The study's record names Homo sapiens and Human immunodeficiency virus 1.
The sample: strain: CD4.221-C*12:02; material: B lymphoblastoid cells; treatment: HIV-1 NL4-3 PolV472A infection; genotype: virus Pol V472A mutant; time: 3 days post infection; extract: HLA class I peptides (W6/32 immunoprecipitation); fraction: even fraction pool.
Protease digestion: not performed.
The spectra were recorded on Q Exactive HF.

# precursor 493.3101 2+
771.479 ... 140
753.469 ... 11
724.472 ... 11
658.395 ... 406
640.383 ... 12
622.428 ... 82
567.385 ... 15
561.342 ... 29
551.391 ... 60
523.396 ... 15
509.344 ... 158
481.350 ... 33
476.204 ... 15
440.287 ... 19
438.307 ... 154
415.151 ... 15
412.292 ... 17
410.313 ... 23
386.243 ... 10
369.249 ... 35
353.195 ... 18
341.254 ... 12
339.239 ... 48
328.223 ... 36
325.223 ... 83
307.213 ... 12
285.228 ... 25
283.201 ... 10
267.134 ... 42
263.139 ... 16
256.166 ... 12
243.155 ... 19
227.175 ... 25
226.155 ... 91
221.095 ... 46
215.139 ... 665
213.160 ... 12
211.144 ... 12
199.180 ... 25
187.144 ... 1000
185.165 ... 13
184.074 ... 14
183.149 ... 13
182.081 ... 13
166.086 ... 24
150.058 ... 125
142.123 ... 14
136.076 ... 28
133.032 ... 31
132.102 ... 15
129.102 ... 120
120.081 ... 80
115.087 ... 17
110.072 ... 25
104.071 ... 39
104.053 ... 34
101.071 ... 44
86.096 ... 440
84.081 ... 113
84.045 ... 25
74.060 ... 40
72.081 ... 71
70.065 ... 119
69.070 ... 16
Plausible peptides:
#1 TIIPKVLAM: near certain, 99%
Chemical formula: C46H84N10O11S | Explained intensity: 80% | Backbone bonds with an ion: 5 of 8 | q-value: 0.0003 | Source protein: Serine/threonine-protein phosphatase 2A 65 kDa regulatory subunit A alpha isoform (PPP2R1A, P30153) | Organism: Homo sapiens
Peak identities:
70.065 → immonium P
72.081 → immonium V
74.060 → a1
84.081 → immonium K-NH3
86.096 → immonium L/I
104.053 → immonium M
150.058 → y1
183.149 → internal IP-CO
185.165 → internal VL-CO
187.144 → a2
199.180 → internal II-CO
211.144 → internal IP
213.160 → internal VL
215.139 → b2
221.095 → y2
226.155 → internal PK
227.175 → internal II
325.223 → internal PKV
328.223 → b3
339.239 → internal IPK
341.254 → internal KVL
386.243 → y7++
412.292 → internal KVLA
438.307 → internal IPKV
509.344 → internal PKVLA
561.342 → y5
658.395 → y6
771.479 → y7